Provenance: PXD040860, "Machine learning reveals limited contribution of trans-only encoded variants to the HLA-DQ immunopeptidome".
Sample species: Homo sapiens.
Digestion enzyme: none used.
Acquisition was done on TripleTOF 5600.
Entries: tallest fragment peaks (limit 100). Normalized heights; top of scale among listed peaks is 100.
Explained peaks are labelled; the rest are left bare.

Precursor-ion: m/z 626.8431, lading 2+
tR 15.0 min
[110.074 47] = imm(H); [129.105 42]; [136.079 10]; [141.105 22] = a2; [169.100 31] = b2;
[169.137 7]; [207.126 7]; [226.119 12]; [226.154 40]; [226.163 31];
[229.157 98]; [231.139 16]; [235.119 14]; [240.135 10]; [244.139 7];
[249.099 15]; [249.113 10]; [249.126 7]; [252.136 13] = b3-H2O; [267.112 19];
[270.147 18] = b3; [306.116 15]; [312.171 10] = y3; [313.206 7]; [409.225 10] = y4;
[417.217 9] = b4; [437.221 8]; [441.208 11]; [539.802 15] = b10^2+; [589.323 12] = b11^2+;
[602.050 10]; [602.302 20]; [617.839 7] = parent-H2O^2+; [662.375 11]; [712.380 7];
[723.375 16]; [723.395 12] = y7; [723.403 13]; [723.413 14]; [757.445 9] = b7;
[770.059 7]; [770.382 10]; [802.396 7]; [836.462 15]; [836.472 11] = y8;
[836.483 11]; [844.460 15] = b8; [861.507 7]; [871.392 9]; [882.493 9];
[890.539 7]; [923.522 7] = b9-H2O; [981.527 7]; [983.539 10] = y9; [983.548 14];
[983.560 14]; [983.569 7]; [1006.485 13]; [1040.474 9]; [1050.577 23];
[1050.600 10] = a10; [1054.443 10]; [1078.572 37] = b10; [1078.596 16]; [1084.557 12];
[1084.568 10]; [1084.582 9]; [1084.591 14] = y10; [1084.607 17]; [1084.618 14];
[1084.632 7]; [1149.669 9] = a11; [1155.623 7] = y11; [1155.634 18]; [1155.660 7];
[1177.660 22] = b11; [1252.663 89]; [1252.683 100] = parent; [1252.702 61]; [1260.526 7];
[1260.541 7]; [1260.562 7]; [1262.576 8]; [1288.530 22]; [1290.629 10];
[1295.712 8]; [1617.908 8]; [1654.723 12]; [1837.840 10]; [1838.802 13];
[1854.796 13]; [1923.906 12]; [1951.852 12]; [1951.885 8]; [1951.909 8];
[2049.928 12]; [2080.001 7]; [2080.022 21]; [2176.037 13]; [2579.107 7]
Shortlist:
1. PATFLARSPHVG (0.99)
Mods: none
Chemical formula: C57H89N17O15
Calculated monoisotopic mass: 1251.6724 Da
Backbone bonds with an ion: 10 of 11
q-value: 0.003
Organism: Homo sapiens
Residues whose order the peaks leave open: A6-R7